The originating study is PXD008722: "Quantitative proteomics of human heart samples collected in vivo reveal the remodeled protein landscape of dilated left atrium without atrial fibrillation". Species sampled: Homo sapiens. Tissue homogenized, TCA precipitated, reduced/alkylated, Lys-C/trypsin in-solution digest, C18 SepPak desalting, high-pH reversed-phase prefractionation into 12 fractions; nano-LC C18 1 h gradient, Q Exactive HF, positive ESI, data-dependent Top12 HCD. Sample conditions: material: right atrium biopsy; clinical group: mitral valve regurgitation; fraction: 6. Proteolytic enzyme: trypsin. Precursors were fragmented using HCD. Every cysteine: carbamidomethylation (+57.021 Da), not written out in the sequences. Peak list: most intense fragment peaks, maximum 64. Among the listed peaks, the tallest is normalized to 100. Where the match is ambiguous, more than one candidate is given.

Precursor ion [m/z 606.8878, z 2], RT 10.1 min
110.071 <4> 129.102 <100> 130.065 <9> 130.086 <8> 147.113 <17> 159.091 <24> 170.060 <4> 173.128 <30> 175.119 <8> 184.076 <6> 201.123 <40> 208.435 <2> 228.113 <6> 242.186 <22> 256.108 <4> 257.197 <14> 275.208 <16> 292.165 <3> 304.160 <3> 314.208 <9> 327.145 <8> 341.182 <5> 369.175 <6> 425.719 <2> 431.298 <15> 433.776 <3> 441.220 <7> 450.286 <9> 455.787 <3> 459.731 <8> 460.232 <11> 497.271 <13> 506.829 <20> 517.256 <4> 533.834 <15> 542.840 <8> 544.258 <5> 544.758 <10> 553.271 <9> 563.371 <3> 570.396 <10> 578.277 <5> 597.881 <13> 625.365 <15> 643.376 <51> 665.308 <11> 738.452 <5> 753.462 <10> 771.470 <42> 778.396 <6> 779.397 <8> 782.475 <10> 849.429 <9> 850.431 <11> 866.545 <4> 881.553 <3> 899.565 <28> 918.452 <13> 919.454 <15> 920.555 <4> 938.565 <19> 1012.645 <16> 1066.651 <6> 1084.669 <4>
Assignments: 147.113 (y1 +K), 275.208 (y2 +K), 431.298 (y4 +GV), 643.376 (y6 +PD), 771.470 (y7 +K), 899.565 (y8 +K), 450.286 (y8++), 1012.645 (y9 +L), 506.829 (y9++), 563.371 (y10++ +L), 201.123 (b2 +SL), 314.208 (b3 +L), 570.396 (b5 +KK), 782.475 (b7 +PD), 938.565 (b9 +GV), 1066.651 (b10 +K), 533.834 (b10++), 129.102 (y1-H2O), 130.086 (y1-NH3), 257.197 (y2-H2O), 625.365 (y6-H2O), 753.462 (y7-H2O), 881.553 (y8-H2O), 920.555 (b9-H2O), 173.128 (a2), 597.881 (precursor-H2O++), 242.186 (internal LK), 341.182 (internal KPD), 369.175 (internal PDGV), 497.271 (internal PDGVK)
Interpretation: SLLKKPDGVKK, near certain, 99%
Modifications: none; Chemical formula: C55H101N15O15; Precursor error: +0.7 ppm; Explained intensity: 70%; Bonds covered: 8 of 10; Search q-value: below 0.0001